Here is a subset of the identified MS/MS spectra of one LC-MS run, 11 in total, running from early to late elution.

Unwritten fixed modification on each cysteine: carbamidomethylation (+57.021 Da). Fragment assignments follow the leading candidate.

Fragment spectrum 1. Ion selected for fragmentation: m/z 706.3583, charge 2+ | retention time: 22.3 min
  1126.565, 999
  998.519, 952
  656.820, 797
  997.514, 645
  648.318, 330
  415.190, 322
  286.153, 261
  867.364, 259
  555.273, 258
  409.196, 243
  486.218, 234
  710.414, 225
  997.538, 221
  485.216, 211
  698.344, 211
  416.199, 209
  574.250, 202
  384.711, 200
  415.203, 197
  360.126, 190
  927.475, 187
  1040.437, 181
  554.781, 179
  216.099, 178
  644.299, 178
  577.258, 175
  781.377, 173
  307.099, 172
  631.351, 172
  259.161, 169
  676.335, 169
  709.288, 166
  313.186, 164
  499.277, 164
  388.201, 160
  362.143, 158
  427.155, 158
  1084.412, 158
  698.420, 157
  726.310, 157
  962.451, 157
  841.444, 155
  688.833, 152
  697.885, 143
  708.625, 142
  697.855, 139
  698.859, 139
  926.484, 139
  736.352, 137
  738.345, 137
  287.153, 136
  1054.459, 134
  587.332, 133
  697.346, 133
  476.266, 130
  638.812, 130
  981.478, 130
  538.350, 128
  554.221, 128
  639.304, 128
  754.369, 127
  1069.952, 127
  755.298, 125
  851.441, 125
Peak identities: y5 631.351; y6^2 +H 384.711; y8 +GT 926.484; y9 +A 997.538; y9^2 499.277; y10 +E 1126.565; y11^2 +W 656.820; b2 +VW 286.153; b3 +E 415.203; b6 +AGT 644.299; b7 +H 781.377; y7-H2O 851.441; y10-H2O^2 554.781; y10-NH3^2 555.273; y11-NH3^2 648.318; p-H2O^2 697.346; p-NH3^2 697.855
Putative peptide: VWEAGTHEELLK (confident, 99%)
Neutral mass: 1410.702 Da; Order not shown by the fragments: G5-T6, E8-K12

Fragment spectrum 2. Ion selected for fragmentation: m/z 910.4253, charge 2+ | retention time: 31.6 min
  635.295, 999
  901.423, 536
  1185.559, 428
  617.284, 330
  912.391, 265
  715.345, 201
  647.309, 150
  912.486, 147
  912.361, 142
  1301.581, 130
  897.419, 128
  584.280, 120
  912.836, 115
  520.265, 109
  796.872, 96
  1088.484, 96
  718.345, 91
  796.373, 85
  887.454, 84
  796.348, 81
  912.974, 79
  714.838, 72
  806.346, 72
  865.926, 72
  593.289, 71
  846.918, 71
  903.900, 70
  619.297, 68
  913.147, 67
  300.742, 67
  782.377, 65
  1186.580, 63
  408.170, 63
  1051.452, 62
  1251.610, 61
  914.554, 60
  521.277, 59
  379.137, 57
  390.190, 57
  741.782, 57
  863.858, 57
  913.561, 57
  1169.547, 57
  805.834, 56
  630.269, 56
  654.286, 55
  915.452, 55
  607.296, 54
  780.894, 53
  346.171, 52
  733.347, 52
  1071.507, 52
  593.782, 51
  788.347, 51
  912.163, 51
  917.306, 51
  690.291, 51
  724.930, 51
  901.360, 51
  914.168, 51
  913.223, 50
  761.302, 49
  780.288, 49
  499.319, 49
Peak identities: y5 647.309; y6 +A 718.345; y10 1185.559; y10^2 593.289; y12^2 +KD 714.838; y13^2 +Y 796.373; b4 520.265; b5 +D 635.295; y10-H2O^2 584.280; b5-H2O 617.284; p-H2O^2 901.423; y13^2 isotope 796.872
Putative peptide: EVYKDPPLCAWEANK (probable, 90%)
Neutral mass: 1818.836 Da; Order not shown by the fragments: E1-V2, P6-C9, W11-K15

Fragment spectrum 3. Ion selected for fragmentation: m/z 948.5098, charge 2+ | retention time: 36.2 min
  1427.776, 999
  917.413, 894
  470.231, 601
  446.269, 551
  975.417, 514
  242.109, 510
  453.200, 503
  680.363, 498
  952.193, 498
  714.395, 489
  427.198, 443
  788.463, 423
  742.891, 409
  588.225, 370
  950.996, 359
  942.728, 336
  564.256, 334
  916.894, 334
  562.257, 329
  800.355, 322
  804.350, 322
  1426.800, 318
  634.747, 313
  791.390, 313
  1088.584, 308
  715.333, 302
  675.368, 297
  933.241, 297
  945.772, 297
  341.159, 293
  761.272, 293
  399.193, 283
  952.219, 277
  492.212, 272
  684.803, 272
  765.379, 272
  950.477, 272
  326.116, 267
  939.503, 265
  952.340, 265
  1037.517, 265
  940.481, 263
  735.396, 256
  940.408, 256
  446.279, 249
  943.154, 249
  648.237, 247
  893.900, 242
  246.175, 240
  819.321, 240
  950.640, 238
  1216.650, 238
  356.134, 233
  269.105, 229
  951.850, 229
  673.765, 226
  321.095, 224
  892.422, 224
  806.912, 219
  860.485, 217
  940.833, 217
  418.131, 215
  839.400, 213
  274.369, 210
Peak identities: y4 446.269; y6 +QT 675.368; y7 +L 788.463; y10 +TQA 1088.584; y11 +Q 1216.650; y13 +PL 1426.800; b4 399.193; b5 +A 470.231; b7 +PL 680.363; b10 +QTQ 1037.517; b5-NH3 453.200; b8-NH3 791.390; p-H2O^2 939.503
Putative peptide: VGNQAPLQTQALQTASLR (probable, 90%)
Neutral mass: 1895.005 Da; Order not shown by the fragments: V1-Q4, P6-L7, T9-Q10, Q13-T14, A15-R18

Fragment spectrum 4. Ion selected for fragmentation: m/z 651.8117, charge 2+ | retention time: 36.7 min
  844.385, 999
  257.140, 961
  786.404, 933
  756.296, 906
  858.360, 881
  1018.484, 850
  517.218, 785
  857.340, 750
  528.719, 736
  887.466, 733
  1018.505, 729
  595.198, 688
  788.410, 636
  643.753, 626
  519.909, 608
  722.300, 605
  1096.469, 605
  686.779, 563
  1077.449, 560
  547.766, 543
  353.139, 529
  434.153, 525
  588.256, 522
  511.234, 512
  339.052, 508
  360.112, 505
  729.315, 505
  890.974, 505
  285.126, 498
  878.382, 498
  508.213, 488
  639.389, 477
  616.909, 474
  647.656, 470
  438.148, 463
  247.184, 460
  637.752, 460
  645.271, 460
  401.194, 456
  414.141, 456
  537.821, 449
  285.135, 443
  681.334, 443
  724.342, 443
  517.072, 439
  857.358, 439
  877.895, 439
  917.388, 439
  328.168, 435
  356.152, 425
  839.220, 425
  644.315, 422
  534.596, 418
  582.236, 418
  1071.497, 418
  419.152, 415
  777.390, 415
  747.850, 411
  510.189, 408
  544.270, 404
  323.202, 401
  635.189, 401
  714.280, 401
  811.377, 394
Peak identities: y6 786.404; y7 +T 887.466; y8 +M 1018.505; b2 +HF 285.135; b4 +MT 517.218; b7 +PNE 857.358; b6-NH3^2 356.152; a2 257.140
Putative peptide: HFMTPNEWLK (probable, 90%)
Neutral mass: 1301.609 Da; Order not shown by the fragments: H1-F2, P5-E7, W8-K10

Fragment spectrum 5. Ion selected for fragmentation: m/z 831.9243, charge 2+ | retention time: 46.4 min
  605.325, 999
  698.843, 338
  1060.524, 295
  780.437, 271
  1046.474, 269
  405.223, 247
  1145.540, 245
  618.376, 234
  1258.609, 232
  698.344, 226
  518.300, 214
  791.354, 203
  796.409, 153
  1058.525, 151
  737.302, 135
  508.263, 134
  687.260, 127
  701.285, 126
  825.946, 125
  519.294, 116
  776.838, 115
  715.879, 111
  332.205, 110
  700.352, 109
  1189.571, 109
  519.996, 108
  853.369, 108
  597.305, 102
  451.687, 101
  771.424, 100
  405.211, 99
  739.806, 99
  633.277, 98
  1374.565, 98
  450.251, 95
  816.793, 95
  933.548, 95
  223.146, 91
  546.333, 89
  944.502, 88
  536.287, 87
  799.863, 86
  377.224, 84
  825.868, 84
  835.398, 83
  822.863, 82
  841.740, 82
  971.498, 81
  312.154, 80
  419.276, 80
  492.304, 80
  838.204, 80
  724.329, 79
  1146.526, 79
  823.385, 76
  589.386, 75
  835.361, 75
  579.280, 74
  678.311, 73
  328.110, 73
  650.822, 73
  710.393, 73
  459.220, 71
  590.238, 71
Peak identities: y4 508.263; y5 +P 605.325; y8 +YYD 1046.474; y9 +V 1145.540; y10 +I 1258.609; y11^2 +H 698.344; y13^2 +PV 796.409; b4 405.223; b5 +I 518.300; b7 +VY 780.437; b9 +YD 1058.525; a4 377.224; int. PDV 312.154; int. DPD 328.110; int. PDVF 459.220; int. PVHIV 546.333; y11^2 isotope 698.843
Putative peptide: APVHIVYYDPDVFK (confident, 99%)
Neutral mass: 1661.834 Da; Order not shown by the fragments: P2-V3, Y8-D9, D11-K14

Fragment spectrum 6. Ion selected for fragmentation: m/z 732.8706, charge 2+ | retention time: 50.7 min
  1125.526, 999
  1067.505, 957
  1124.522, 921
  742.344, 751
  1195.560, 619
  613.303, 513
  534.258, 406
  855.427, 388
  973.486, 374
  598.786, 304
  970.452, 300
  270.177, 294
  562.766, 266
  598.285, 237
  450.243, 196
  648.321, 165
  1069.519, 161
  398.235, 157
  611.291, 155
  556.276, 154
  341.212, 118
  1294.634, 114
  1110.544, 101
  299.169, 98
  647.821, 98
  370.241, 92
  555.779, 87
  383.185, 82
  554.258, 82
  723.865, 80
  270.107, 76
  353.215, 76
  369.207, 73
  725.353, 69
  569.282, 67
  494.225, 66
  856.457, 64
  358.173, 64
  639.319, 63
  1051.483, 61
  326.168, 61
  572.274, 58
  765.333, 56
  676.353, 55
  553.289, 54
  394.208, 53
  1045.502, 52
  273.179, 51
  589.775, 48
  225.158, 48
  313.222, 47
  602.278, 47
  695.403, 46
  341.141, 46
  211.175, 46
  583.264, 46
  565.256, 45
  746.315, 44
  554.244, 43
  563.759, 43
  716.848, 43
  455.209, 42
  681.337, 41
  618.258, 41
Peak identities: y3 +FQR 450.243; y4 +Y 613.303; y5 +E 742.344; y6 +L 855.427; y7 +D 970.452; y8 +P 1067.505; y8^2 534.258; y9 +G 1124.522; y9^2 562.766; y10 +A 1195.560; y10^2 598.285; y11 +V 1294.634; y11^2 647.821; b3 +GLV 270.177; b4 +A 341.212; b5 +G 398.235; y9-NH3^2 554.258; y10-NH3^2 589.775; a4 313.222; a5 370.241; p-H2O^2 723.865; int. GPD 270.107; int. PDL 326.168; int. AGPD 341.141; int. PDLE 455.209; int. PDLEYF 765.333; y10^2 isotope 598.786; y9 isotope 1125.526
Putative peptide: GLVAGPDLEYFQR (confident, 99%)
Neutral mass: 1463.727 Da; Order not shown by the fragments: G1-L2, F11-R13

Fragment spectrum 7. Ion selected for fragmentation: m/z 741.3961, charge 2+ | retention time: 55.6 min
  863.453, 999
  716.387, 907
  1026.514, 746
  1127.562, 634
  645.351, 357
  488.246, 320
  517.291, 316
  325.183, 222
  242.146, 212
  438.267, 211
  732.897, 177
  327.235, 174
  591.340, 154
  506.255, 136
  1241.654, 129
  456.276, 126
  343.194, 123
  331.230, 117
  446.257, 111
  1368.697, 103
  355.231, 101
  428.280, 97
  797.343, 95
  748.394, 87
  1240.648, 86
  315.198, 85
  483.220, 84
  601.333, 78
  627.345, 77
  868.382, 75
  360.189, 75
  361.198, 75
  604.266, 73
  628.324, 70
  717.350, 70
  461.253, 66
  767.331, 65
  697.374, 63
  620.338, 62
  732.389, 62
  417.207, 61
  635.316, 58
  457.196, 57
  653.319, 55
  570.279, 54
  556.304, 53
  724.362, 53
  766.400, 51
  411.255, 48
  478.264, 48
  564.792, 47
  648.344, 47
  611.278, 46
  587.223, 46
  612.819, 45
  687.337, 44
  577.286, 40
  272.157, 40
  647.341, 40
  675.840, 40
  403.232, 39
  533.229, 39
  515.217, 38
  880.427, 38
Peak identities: y3 +ALK 331.230; y4 +D 446.257; y5 +A 517.291; y6 +Q 645.351; y7 +A 716.387; y8 +F 863.453; y9 +Y 1026.514; y10 +T 1127.562; y11 +L 1240.648; y13 +GA 1368.697; b3 +IGA 242.146; b4 +L 355.231; b5 +T 456.276; b7 +YF 766.400; y6-H2O 627.345; y6-NH3 628.324; y12-H2O^2 647.341; y13-H2O^2 675.840; b5-H2O 438.267; b6-H2O 601.333; b7-H2O 748.394; a4 327.235; a5 428.280; p-H2O^2 732.389; int. GALT 343.194; int. TYFA 483.220; y11 isotope 1241.654
Putative peptide: IGALTYFAQADALK (confident, 99%)
Neutral mass: 1480.778 Da; Order not shown by the fragments: G2-A3, A12-K14

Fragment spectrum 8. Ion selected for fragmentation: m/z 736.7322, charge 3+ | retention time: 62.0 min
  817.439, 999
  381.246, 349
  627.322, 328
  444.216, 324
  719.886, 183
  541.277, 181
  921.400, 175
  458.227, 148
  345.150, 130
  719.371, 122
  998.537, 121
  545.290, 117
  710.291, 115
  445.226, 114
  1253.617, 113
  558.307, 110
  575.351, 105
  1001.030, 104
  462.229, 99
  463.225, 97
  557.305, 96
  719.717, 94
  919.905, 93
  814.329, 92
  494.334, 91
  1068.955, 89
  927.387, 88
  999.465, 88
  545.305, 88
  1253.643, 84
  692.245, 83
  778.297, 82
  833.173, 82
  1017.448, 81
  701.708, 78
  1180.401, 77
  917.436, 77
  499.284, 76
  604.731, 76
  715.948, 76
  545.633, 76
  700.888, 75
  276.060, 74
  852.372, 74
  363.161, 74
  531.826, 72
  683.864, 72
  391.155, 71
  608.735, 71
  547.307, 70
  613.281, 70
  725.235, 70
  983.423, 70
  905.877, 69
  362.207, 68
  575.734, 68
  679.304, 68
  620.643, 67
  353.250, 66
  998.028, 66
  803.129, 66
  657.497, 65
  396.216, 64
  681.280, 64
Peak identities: y8^2 458.227; y11 +PIQ 1253.643; y11^2 627.322; y12^2 +L 683.864; y13^2 +A 719.371; y15^2 +PV 817.439; y18^2 +FTI 998.028; b4 462.229; b4-H2O 444.216; b5-H2O 557.305; int. NFT-H2O 345.150; int. FTI 362.207; int. NFT 363.161; int. IPVA 381.246; y18^2 isotope 998.537
Putative peptide: VNFTIPVALPIQQDHSTLSK (probable, 90%)
Neutral mass: 2207.175 Da; Order not shown by the fragments: V1-N2, F3-T4, P6-V7, P10-Q12, Q13-K20

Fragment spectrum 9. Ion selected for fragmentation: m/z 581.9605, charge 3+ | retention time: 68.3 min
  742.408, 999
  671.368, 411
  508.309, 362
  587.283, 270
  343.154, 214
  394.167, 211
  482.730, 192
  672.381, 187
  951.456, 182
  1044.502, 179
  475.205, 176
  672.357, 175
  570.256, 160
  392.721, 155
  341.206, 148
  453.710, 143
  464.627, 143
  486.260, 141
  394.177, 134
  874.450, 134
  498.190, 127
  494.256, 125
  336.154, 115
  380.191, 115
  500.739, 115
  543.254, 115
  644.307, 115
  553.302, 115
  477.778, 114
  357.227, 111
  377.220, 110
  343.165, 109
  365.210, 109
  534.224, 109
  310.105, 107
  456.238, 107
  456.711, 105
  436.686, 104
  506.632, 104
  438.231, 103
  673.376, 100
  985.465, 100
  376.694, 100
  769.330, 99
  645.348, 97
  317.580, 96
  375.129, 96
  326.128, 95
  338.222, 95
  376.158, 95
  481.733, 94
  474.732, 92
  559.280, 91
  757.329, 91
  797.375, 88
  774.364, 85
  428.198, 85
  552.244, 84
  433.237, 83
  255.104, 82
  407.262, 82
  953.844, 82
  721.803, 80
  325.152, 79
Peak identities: y3 +FLK 407.262; y4 +T 508.309; y5 +Y 671.368; y6 +A 742.408; y9^2 +GGM 494.256; y10 +G 1044.502; b3 +VNE 343.165; b5 +MI 587.283; b3-H2O 325.152; b3-NH3 326.128; b5-NH3 570.256; b8-NH3 797.375; b10-NH3 985.465; int. AYT 336.154; int. NEM 375.129
Putative peptide: VNEMIIGGGMAYTFLK (confident, 99%)
Neutral mass: 1742.860 Da; Order not shown by the fragments: V1-E3, M4-I5, G8-M10, F14-K16

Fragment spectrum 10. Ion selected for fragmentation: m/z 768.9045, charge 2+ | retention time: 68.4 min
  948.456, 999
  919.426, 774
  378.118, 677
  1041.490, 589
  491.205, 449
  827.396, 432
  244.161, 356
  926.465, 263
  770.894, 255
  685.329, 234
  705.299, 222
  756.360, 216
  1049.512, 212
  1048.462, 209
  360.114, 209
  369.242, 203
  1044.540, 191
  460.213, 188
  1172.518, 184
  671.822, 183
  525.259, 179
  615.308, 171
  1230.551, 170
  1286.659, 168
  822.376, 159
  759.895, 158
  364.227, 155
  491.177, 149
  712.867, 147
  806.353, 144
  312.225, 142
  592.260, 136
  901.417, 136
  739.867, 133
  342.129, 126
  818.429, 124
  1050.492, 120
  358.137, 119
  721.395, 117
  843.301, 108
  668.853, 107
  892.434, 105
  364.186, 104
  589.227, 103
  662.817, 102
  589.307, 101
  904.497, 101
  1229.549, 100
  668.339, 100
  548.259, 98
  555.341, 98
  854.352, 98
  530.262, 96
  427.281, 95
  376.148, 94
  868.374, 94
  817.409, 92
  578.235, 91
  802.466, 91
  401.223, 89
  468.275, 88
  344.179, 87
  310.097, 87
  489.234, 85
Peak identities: y4 589.307; y6 +VE 817.409; y8 +NI 1044.540; y10 +LE 1286.659; p-H2O^2 759.895
Putative peptide: LHLENIVEDLWR (probable, 90%)
Neutral mass: 1535.794 Da; Order not shown by the fragments: L1-H2, L3-E4, N5-I6, V7-E8, D9-R12

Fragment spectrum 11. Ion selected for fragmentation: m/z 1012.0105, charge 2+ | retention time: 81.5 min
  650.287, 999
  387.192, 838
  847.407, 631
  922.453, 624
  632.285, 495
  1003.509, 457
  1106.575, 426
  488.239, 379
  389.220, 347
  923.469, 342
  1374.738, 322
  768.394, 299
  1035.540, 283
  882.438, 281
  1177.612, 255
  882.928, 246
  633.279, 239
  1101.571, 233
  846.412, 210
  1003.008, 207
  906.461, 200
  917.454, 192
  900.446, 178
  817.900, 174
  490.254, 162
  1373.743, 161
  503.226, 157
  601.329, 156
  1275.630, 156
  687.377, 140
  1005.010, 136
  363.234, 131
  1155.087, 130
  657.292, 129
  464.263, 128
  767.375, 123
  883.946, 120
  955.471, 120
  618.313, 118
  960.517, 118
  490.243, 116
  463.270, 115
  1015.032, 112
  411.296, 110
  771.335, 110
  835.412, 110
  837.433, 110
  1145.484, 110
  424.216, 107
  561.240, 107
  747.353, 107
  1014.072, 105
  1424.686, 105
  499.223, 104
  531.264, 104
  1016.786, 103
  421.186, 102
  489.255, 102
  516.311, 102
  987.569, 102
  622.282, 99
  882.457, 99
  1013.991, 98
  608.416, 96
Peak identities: y3 +PDR 387.192; y4 +T 488.239; y5 +L 601.329; y7 +SF 835.412; y8 +S 922.453; y9 +L 1035.540; y10 +A 1106.575; y11 +A 1177.612; y13 +PV 1373.743; y13^2 687.377; y14^2 +C 767.375; y15^2 +T 817.900; y18^2 +FGA 955.471; b4 389.220; b5 +T 490.254; b6 +C 650.287; b7 +P 747.353; b8 +V 846.412; b9 +A 917.454; b11 +AL 1101.571; b13 +SS 1275.630; b6-H2O 632.285; p-H2O^2 1003.008; p-NH3^2 1003.509
Putative peptide: LFGATCPVAALSSFLTPDR (confident, 99%)
Neutral mass: 2022.006 Da; Order not shown by the fragments: F2-A4, P17-R19

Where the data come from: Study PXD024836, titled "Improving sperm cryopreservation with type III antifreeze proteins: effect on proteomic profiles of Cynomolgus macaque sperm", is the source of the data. Experimental condition: organism: Macaca fascicularis; material: sperm. The enzyme used for digestion was trypsin. Instrument used: timsTOF Pro.